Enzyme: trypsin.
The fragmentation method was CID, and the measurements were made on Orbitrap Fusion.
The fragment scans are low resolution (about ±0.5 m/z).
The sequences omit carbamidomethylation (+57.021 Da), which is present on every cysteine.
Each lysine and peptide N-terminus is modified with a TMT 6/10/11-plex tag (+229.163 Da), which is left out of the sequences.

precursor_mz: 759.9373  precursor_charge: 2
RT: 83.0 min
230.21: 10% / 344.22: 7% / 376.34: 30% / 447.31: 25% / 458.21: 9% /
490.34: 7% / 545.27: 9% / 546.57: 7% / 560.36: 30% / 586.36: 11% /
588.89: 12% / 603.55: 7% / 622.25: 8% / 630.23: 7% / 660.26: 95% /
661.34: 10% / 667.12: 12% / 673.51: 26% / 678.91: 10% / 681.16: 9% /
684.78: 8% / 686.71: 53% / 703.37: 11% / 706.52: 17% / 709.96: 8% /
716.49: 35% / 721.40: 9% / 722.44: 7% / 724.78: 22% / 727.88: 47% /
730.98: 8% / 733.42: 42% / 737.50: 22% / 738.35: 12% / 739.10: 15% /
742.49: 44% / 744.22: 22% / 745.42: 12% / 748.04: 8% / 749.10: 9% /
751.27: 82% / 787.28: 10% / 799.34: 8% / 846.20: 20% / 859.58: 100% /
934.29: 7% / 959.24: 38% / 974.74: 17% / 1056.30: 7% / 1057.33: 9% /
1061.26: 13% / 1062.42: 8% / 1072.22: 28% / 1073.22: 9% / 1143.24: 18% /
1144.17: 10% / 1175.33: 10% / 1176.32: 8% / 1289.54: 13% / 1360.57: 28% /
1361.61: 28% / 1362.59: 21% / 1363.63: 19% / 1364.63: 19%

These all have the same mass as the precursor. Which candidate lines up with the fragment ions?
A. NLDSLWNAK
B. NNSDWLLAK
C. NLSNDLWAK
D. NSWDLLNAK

Answer: B

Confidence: 99%
Peaks accounted for: 344.22 (b1), 376.34 (y1), 447.31 (y2), 458.21 (b2), 545.27 (b3), 560.36 (y3), 660.26 (b4), 661.34 (b4 M+1), 673.51 (y4), 751.27 (p-H2O++), 846.20 (b5), 859.58 (y5), 959.24 (b6), 974.74 (y6)